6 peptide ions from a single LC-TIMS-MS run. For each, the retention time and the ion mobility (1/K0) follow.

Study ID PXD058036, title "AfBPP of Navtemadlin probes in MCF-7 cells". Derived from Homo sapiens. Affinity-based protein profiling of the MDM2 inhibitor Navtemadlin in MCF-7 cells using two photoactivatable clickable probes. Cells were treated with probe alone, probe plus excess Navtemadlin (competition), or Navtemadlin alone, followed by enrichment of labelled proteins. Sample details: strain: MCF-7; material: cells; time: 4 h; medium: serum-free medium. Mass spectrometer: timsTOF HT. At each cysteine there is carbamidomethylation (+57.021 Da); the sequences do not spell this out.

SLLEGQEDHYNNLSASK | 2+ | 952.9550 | 8.2 min | 1.133
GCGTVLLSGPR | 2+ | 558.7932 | 8.1 min | 0.869
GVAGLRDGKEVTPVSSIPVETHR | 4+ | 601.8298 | 9.1 min | 0.876
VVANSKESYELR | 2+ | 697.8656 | 5.3 min | 0.995
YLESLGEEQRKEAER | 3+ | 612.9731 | 6.2 min | 0.855
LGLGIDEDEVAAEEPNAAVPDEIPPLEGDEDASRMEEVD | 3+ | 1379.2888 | 18.4 min | 1.172